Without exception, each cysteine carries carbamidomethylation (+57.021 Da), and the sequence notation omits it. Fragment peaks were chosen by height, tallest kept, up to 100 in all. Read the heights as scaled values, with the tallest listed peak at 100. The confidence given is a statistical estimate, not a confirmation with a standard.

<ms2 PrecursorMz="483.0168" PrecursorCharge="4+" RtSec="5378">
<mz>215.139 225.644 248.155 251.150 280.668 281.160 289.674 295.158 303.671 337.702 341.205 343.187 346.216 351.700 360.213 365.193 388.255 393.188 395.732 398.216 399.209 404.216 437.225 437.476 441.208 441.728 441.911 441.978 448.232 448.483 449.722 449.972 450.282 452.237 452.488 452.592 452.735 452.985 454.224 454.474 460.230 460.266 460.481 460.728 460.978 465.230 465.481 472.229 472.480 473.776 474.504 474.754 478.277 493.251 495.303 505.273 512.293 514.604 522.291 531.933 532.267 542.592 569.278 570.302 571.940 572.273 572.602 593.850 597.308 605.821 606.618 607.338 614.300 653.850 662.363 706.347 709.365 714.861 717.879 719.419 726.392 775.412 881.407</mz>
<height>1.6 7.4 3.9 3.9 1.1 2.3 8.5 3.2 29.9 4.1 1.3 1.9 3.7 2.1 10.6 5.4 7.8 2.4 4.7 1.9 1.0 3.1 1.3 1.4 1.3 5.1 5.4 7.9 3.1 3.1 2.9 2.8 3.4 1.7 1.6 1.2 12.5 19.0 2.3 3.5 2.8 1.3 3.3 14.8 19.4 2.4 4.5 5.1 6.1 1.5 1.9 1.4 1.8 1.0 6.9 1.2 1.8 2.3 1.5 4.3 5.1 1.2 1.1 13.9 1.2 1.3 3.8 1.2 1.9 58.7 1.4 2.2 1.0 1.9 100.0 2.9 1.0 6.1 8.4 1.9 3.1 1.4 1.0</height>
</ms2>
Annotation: b2 at 251.15; b5-NH3²⁺ at 295.16; b5²⁺ at 303.67; b6-NH3²⁺ at 351.70; b6²⁺ at 360.21; b3 at 365.19; y3 at 388.26; b7²⁺ at 395.73; y10³⁺ at 404.22; y11³⁺ at 441.91; a4 at 450.28; b4-H2O at 460.27; b4 at 478.28; int. HNIQ at 493.25; b13³⁺ at 514.60; y13³⁺ at 522.29; y9²⁺ at 570.30; y10-NH3²⁺ at 597.31; y10²⁺ at 605.82; y11-NH3²⁺ at 653.85; y11²⁺ at 662.36; b12-NH3²⁺ at 706.35; b12²⁺ at 714.86; y12-NH3²⁺ at 717.88; b6 at 719.42; y12²⁺ at 726.39; y6 at 775.41
Possible identities: {"LHNIQIANHICNLLQK": "possible", "LHNIQIANHICNLIQK": "possible"}
These differ only by I and L, which have the same mass.

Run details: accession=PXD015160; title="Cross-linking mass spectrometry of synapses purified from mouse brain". The sample is from Mus musculus. Conditions of this sample: material: hippocampal synaptosomes; treatment: DSSO cross-linking. Protease used: trypsin. Instrument used: LTQ Orbitrap. Fragmentation used: CID.